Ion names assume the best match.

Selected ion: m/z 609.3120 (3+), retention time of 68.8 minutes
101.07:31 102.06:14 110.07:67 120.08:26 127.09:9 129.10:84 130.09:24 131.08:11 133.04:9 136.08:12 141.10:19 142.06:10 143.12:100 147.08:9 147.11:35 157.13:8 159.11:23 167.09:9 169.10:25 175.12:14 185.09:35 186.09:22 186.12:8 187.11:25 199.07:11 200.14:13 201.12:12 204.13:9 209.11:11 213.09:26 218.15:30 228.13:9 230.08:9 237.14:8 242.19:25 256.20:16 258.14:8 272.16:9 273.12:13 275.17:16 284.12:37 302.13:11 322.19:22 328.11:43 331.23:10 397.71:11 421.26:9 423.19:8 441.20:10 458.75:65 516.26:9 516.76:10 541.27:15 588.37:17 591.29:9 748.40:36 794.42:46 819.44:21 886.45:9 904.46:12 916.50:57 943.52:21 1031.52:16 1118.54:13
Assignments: 147.11 [y1], 204.13 [y2], 275.17 [y3], 541.27 [y5], 794.42 [y8], 397.71 [y8 2+], 213.09 [b2], 328.11 [b3], 441.20 [b4], 904.46 [b9], 516.76 [b10 2+], 129.10 [y1-H2O], 130.09 [y1-NH3], 186.12 [y2-H2O], 187.11 [y2-NH3], 258.14 [y3-NH3], 423.19 [b4-H2O], 185.09 [a2], 421.26 [internal-IAVH], 591.29 [internal-PGVHEA], 101.07 [imm Q], 102.06 [imm E], 110.07 [imm H]
Leading candidate: (+26)-EGDIAVHGVQPGVHEAGK - 0.90
Mods: an acetaldehyde adduct on the N-terminus
Theoretical neutral mass: 1824.9119 Da
Error: +1.3 ppm
Intensity explained: 41%
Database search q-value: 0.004
Protein: Suprabasin (SBSN, Q6UWP8)
Organism: Homo sapiens
Measured neutral mass: 1824.914 Da
Residues the ladder does not order: E1-G2, A5-V9, P11-V13, H14-E15

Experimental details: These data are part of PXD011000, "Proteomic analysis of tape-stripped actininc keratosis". Biological source: Homo sapiens. Recorded for this sample: material: skin stratum corneum (tape strip); clinical group: actinic keratosis lesion. The proteins were cleaved with trypsin. Fragmentation: HCD; instrument: Q Exactive.